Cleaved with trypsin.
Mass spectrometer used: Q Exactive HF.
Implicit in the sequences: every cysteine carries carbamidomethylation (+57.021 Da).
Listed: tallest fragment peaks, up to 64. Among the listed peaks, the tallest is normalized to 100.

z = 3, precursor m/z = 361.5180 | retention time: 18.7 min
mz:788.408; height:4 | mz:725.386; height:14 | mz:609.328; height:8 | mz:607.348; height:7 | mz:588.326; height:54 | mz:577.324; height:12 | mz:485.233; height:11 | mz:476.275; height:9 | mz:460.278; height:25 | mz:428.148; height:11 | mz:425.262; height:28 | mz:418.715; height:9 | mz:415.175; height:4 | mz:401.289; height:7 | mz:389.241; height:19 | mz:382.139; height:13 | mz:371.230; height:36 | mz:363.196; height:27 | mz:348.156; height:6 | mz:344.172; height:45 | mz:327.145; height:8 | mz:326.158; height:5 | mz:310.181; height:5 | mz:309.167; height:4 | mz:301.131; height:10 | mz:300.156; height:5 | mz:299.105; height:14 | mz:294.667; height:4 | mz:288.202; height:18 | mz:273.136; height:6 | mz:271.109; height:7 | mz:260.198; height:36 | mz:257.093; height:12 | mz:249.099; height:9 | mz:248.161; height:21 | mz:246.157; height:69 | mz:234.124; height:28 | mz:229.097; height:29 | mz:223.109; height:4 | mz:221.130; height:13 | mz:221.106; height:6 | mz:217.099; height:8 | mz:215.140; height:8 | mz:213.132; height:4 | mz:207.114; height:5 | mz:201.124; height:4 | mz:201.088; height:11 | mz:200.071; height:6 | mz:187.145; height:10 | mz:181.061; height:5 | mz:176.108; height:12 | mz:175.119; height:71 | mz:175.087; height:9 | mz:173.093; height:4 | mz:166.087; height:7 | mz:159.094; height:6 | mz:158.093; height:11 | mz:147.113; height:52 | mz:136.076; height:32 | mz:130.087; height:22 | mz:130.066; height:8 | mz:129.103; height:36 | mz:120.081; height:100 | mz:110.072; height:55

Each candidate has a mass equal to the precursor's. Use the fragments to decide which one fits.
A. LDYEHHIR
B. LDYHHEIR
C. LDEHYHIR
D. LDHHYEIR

The answer is C. Looking at matched b and y ions, we get 5 for A, 3 for B, 9 for C and 3 for D.

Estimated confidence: confident
Peaks accounted for: 110.072 imm(H); 136.076 imm(Y); 158.093 y(1)-NH3; 175.119 y(1); 201.124 a(2); 213.132 y(3)++; 288.202 y(2); 294.667 y(4)++; 363.196 y(5)++; 382.139 DEH internal; 418.715 y(6)-H2O++; 425.262 y(3); 485.233 y(7)++; 588.326 y(4); 725.386 y(5)